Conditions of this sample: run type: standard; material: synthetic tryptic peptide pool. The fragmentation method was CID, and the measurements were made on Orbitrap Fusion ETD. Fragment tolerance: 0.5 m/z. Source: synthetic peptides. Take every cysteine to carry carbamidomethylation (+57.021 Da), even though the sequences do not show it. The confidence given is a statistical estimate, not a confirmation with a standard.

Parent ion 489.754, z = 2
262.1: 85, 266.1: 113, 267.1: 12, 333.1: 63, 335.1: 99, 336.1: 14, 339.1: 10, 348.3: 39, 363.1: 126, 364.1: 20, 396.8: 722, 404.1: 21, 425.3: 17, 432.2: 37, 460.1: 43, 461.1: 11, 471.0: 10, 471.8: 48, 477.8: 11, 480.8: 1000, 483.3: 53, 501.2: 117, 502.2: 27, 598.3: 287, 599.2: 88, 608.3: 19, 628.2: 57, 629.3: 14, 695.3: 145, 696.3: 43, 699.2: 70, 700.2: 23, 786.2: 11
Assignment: EGPPPPAASR
Certainty: 99%
Modifications: none
Calculated monoisotopic mass: 977.4930 Da
Explained intensity: 92%
Cleavages seen: 7 of 9
Cleavage: one end was not made by the enzyme
Peak assignments:
262.1	y2 +SR
333.1	y3 +A
404.1	y4 +A
501.2	y5 +P
598.3	y6 +P
695.3	y7 +P
348.3	y7(2+)
396.8	y8(2+) +P
483.3	y5-18
266.1	b3-18
363.1	b4-18
460.1	b5-18
628.2	b7-18
699.2	b8-18
480.8	p-18(2+)
364.1	b4-18+i
461.1	b5-18+i
502.2	y5+i
599.2	y6+i
629.3	b7-18+i
696.3	y7+i
700.2	b8-18+i